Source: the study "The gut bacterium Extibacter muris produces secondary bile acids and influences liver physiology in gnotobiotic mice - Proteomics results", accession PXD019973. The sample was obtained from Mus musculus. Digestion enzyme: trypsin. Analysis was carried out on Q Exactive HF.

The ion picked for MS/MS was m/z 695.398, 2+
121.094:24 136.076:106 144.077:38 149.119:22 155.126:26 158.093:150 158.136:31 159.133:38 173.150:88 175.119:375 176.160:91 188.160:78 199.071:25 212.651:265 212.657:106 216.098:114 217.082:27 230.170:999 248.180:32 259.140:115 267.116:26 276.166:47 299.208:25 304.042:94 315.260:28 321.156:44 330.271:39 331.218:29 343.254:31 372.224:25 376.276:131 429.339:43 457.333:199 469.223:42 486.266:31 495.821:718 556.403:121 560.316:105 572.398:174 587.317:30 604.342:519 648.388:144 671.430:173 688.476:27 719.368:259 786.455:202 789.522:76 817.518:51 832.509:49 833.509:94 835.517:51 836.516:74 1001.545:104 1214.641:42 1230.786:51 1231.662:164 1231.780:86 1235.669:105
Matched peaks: 175.12 y1 | 276.17 y2 | 604.34 y5 | 719.37 y6 | 457.33 b2 | 556.40 b3 | 671.43 b4 | 786.46 b5 | 1001.55 b7 | 158.09 y1-17 | 259.14 y2-17 | 372.22 y3-17 | 486.27 y4-17 | 587.32 y5-17 | 330.27 a1 | 429.34 a2 | 230.17 intact tag
First choice: [TMT6plex]-KVVDDTNITR
Reliability: 0.60
Also possible: K[TMT6plex]VVDDTNITR [0.30]
The peaks do not settle the modification site.
Protein: Keratin, type I cytoskeletal 18 (Krt18, P05784)